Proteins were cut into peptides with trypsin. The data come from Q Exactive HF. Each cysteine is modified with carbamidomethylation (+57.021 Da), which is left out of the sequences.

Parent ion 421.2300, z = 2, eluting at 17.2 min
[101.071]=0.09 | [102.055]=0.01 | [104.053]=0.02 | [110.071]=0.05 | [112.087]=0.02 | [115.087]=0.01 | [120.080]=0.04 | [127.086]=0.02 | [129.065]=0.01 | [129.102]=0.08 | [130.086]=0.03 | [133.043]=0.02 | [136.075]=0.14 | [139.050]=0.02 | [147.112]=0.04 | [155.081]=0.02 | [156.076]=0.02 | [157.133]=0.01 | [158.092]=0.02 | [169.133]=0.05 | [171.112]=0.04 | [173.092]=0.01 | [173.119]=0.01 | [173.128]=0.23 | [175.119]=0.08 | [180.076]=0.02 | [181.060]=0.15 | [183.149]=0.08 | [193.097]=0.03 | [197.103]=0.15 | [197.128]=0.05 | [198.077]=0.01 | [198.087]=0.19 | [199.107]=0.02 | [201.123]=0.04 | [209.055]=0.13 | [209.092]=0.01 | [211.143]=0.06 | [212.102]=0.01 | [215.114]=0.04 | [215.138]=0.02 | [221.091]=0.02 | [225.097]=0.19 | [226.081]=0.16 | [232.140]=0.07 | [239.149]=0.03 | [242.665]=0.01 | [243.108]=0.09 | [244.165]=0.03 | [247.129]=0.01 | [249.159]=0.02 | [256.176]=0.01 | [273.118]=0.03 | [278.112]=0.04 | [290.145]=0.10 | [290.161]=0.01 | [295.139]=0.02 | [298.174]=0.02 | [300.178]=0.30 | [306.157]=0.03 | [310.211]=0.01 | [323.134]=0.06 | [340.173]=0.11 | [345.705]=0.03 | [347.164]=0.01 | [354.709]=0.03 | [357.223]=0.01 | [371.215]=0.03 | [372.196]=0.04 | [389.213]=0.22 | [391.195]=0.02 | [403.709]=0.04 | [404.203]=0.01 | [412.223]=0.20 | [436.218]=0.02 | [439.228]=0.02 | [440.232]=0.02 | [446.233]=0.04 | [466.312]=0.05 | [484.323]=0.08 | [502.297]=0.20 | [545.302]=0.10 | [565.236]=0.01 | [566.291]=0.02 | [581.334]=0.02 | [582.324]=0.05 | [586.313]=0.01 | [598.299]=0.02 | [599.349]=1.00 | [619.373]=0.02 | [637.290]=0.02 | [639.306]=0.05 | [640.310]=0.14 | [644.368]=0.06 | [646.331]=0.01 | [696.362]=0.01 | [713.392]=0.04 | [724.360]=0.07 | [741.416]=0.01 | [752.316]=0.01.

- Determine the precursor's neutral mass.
  It comes to 840.445 Da, via (m/z − 1.00728) × 2.

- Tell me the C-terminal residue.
  Residue: aspartate (D).

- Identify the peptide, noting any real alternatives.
  QNPLVRD (confidence 99%)

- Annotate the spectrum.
  a1+ 101.071; immonium R-NH3 112.087; internal-PL-CO 183.149; internal-PL 211.143; internal-NP 212.102; a2+ 215.114; b2-H2O+ 225.097; b2-NH3+ 226.081; b2+ 243.108; internal-VR 256.176; y2-NH3+ 273.118; y2+ 290.145; y5++ 300.178; internal-PLV 310.211; b3-NH3+ 323.134; b6-H2O++ 345.705; b6++ 354.709; y3+ 389.213; parent-H2O++ 412.223; b4-NH3+ 436.218; internal-PLVR 466.312; y4+ 502.297; y5-H2O+ 581.334; y5-NH3+ 582.324; y5+ 599.349; y6-NH3+ 696.362; y6+ 713.392

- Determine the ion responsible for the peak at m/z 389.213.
  m/z 389.213 is labelled y3+, which refers to the last 3 residues (VRD), charge 1+.

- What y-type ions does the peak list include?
  y2, y3, y4, y5 and y6.

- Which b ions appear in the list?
  b2 and b6.